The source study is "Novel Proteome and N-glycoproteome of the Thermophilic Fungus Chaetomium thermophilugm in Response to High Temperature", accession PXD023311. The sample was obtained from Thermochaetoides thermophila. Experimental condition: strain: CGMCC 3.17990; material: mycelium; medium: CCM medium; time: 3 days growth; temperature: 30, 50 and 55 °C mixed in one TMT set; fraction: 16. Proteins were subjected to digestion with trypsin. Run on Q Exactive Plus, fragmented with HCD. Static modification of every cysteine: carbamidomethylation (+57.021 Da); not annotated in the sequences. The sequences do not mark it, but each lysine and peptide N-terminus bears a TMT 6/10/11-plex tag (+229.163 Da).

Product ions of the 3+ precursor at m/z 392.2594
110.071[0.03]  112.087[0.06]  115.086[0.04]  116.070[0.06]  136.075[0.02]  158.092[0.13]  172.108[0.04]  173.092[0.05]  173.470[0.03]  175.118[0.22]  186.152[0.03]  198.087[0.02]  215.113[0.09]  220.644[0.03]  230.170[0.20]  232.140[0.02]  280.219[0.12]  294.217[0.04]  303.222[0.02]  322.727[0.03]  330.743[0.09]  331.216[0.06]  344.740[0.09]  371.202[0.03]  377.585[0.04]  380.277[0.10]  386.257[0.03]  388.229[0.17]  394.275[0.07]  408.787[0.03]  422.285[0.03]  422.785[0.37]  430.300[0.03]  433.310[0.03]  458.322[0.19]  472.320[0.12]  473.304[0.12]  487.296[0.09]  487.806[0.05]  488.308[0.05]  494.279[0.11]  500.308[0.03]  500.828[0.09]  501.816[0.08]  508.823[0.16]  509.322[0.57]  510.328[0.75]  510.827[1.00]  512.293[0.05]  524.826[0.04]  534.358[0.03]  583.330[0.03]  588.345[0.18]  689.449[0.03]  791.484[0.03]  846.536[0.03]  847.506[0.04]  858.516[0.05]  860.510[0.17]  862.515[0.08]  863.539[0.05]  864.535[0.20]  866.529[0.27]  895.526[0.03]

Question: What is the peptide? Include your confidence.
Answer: KTVGVGR
Confidence: 99%

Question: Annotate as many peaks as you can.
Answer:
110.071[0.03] [n/a]  112.087[0.06] [immonium R-NH3]  115.086[0.04] [n/a]  116.070[0.06] [n/a]  136.075[0.02] [n/a]  158.092[0.13] [y1-NH3+]  172.108[0.04] [n/a]  173.092[0.05] [n/a]  173.470[0.03] [n/a]  175.118[0.22] [y1+]  186.152[0.03] [n/a]  198.087[0.02] [n/a]  215.113[0.09] [y2-NH3+]  220.644[0.03] [n/a]  230.170[0.20] [intact tag]  232.140[0.02] [y2+]  280.219[0.12] [n/a]  294.217[0.04] [b1++]  303.222[0.02] [n/a]  322.727[0.03] [n/a]  330.743[0.09] [n/a]  331.216[0.06] [n/a]  344.740[0.09] [b2++]  371.202[0.03] [y4-NH3+]  377.585[0.04] [n/a]  380.277[0.10] [n/a]  386.257[0.03] [p-H2O+++]  388.229[0.17] [y4+]  394.275[0.07] [b3++]  408.787[0.03] [n/a]  422.285[0.03] [n/a]  422.785[0.37] [b4++]  430.300[0.03] [n/a]  433.310[0.03] [n/a]  458.322[0.19] [n/a]  472.320[0.12] [b5++]  473.304[0.12] [n/a]  487.296[0.09] [y5+]  487.806[0.05] [n/a]  488.308[0.05] [n/a]  494.279[0.11] [n/a]  500.308[0.03] [n/a]  500.828[0.09] [b6++]  501.816[0.08] [n/a]  508.823[0.16] [n/a]  509.322[0.57] [n/a]  510.328[0.75] [n/a]  510.827[1.00] [n/a]  512.293[0.05] [n/a]  524.826[0.04] [n/a]  534.358[0.03] [n/a]  583.330[0.03] [n/a]  588.345[0.18] [y6+]  689.449[0.03] [n/a]  791.484[0.03] [n/a]  846.536[0.03] [n/a]  847.506[0.04] [n/a]  858.516[0.05] [n/a]  860.510[0.17] [n/a]  862.515[0.08] [n/a]  863.539[0.05] [n/a]  864.535[0.20] [n/a]  866.529[0.27] [n/a]  895.526[0.03] [n/a]

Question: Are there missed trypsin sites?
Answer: 1 missed: after K1.